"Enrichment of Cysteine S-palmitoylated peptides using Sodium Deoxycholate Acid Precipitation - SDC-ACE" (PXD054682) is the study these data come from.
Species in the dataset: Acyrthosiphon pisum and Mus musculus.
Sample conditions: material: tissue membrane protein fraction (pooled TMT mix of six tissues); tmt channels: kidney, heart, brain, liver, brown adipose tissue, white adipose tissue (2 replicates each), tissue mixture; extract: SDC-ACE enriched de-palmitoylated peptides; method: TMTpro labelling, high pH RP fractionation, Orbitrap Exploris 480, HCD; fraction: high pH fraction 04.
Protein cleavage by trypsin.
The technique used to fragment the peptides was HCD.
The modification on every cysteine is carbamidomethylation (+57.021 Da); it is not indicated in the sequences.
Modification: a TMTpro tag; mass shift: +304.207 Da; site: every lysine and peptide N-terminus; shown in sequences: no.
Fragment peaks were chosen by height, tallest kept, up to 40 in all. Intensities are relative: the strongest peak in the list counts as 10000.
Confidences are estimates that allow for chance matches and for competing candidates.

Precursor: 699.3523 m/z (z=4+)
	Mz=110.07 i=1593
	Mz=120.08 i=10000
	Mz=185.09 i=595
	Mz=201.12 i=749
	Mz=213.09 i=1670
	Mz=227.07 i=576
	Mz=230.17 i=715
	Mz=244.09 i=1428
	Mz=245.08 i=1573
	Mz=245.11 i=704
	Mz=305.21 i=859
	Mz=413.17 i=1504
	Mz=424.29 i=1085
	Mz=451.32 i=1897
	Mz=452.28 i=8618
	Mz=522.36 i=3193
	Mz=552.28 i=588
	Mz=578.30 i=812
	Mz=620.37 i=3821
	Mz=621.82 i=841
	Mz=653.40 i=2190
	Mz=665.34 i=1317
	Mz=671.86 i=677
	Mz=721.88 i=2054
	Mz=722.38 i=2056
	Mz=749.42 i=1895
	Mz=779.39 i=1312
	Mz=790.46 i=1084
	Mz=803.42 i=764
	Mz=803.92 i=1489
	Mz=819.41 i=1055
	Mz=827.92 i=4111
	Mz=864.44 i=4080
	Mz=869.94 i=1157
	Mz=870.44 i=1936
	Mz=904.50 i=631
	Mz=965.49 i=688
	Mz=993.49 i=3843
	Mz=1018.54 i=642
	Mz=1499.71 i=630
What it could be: {"FPAEDEFPDLSSHNNHMAK": 0.99}
Modified residues: only the fixed ones
Molecular formula: C111[13C]14H186N28[15N]4O38S
Intensity explained: 88%
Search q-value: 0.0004
From protein: Creatine kinase B-type (Ckb, Q04447)
Precursor neutral mass: 2793.380 Da
Order not shown by the fragments: P2-A3
Labelled peaks:
	Mz=110.07 i=1593 id=immonium H
	Mz=120.08 i=10000 id=immonium F
	Mz=185.09 i=595 id=internal PD-CO
	Mz=201.12 i=749 id=internal LS
	Mz=213.09 i=1670 id=internal PD
	Mz=227.07 i=576 id=internal ED-H2O
	Mz=230.17 i=715 id=?
	Mz=244.09 i=1428 id=?
	Mz=245.08 i=1573 id=internal ED
	Mz=245.11 i=704 id=?
	Mz=305.21 i=859 id=intact tag
	Mz=413.17 i=1504 id=internal PAED
	Mz=424.29 i=1085 id=a1
	Mz=451.32 i=1897 id=y1
	Mz=452.28 i=8618 id=b1
	Mz=522.36 i=3193 id=y2
	Mz=552.28 i=588 id=y12^3
	Mz=578.30 i=812 id=y7^2
	Mz=620.37 i=3821 id=b3
	Mz=621.82 i=841 id=y8^2
	Mz=653.40 i=2190 id=y3
	Mz=665.34 i=1317 id=y9^2
	Mz=671.86 i=677 id=?
	Mz=721.88 i=2054 id=y10^2
	Mz=722.38 i=2056 id=y10^2+i
	Mz=749.42 i=1895 id=b4
	Mz=779.39 i=1312 id=y11^2
	Mz=790.46 i=1084 id=y4
	Mz=803.42 i=764 id=?
	Mz=803.92 i=1489 id=?
	Mz=819.41 i=1055 id=y12-NH3^2
	Mz=827.92 i=4111 id=y12^2
	Mz=864.44 i=4080 id=b5
	Mz=869.94 i=1157 id=?
	Mz=870.44 i=1936 id=?
	Mz=904.50 i=631 id=y5
	Mz=965.49 i=688 id=a6
	Mz=993.49 i=3843 id=b6
	Mz=1018.54 i=642 id=y6
	Mz=1499.71 i=630 id=?